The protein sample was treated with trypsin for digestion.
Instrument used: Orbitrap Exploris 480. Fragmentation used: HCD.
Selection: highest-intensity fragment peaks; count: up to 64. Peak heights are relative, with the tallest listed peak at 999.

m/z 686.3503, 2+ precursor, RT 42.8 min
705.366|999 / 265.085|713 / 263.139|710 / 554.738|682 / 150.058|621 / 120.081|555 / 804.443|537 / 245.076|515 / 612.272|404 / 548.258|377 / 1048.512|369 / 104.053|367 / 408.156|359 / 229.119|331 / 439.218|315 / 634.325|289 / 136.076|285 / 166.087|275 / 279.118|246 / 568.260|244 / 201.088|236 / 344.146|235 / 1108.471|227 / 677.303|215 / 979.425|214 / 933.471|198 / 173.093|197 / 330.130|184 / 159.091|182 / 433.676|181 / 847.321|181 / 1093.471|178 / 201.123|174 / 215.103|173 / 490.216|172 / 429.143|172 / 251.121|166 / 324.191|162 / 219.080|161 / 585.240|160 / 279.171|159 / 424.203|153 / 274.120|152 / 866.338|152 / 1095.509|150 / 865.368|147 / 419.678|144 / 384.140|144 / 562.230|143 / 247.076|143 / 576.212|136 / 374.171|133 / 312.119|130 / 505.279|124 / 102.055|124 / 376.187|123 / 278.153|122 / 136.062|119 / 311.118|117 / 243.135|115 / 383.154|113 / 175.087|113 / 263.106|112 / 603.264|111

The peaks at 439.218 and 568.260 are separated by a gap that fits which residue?
Between the peaks lies a gap of 129.042, matching glutamate (E), for which the residue mass is 129.043.

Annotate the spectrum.
y6: 705.366
immonium M: 104.053
b4: 439.218
y5: 634.325
b5: 568.260
internal VDE: 344.146
y8: 933.471
b3: 324.191
y4: 505.279
immonium E: 102.055
y2: 278.153

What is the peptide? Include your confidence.
(-17.03)-QLVDEVAEQVMK
Certainty: 0.90

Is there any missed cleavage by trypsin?
Zero missed sites.

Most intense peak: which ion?
m/z 705.366 is assigned as y6, that is, the last 6 residues (AEQVMK), charge 1+.

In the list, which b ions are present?
b3, b4 and b5.